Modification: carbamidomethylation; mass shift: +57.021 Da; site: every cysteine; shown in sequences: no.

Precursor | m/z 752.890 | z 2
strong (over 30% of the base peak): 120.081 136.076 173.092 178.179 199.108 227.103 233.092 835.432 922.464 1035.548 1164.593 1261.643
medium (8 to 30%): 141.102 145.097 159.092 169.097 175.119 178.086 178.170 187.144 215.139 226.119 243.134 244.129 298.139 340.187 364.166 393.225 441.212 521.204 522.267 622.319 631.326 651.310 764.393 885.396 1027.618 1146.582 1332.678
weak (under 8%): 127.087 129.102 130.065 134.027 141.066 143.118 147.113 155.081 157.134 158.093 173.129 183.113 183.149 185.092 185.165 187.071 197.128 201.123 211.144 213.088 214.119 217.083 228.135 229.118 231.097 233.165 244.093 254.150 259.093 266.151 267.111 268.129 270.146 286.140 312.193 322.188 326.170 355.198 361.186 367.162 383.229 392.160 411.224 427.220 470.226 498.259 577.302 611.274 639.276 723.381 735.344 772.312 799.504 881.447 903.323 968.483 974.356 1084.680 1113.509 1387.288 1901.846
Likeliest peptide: TAAPELSALEEAFR
ID confidence: high
Not ruled out: none
Modified residues: none
Molecular formula: C66H105N17O23
Calculated monoisotopic mass: 1503.7569 Da
Explained intensity: 66%
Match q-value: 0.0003
Peptide ends: one end was not made by the enzyme
Residues whose order the peaks leave open: T1-A2
Peak identities:
120.081,immonium F
141.102,internal-AP-CO
145.097,a2
155.081,b2-H2O
158.093,y1-NH3
169.097,internal-AP
173.092,b2
173.129,internal-LS-CO
175.119,y1
183.113,internal-LS-H2O
199.108,internal-PE-CO
201.123,internal-LS
215.139,internal-EL-CO
226.119,b3-H2O
227.103,internal-PE
231.097,internal-EE-CO
243.134,internal-EL
244.129,b3
259.093,internal-EE
298.139,internal-APE
322.188,y2
340.187,internal-PEL
393.225,y3
411.224,internal-APEL
427.220,internal-PELS
470.226,b5
498.259,internal-PELSA
522.267,y4
622.319,y11-H2O++
631.326,y11++
651.310,y5
764.393,y6
835.432,y7
922.464,y8
1035.548,y9
1146.582,y10-H2O
1164.593,y10
1261.643,y11
1332.678,y12

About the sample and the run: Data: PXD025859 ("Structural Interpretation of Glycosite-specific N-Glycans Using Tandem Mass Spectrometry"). Conditions of this sample: organism: Mus musculus; material: brain; treatment: sialidase. Proteolytic enzyme: trypsin. Instrument and fragmentation method: Orbitrap Fusion Lumos, HCD.